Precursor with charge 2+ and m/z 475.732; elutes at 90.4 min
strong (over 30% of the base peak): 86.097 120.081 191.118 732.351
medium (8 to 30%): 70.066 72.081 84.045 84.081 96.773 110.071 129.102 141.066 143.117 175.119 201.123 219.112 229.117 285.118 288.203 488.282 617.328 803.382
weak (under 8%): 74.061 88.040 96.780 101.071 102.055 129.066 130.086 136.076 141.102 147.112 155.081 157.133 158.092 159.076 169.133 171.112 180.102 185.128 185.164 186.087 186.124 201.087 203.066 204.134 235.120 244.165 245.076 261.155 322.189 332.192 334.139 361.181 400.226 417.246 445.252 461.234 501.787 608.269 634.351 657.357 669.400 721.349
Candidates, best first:
* FADEAELR, almost certain, 99%
Modified residues: none; Calculated monoisotopic mass: 949.4505 Da; Backbone bonds with an ion: 7 of 7; Precursor neutral mass: 949.449 Da; Order not fixed by the main ion series: none
Ions assigned:
84.045: imm E-H2O
86.097: imm L/I
88.040: imm D
102.055: imm E
120.081: imm F
158.092: y1-NH3
175.119: y1
191.118: a2
201.087: int. EA
219.112: b2
245.076: int. DE
288.203: y2
334.139: b3
417.246: y3
488.282: y4
617.328: y5
732.351: y6
803.382: y7

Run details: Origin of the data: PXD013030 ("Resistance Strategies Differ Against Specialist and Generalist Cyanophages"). Conditions of this sample: organism: Synechococcus; treatment: cyanophage infection. The protease used was trypsin. Instrument: Q Exactive; fragmentation: HCD.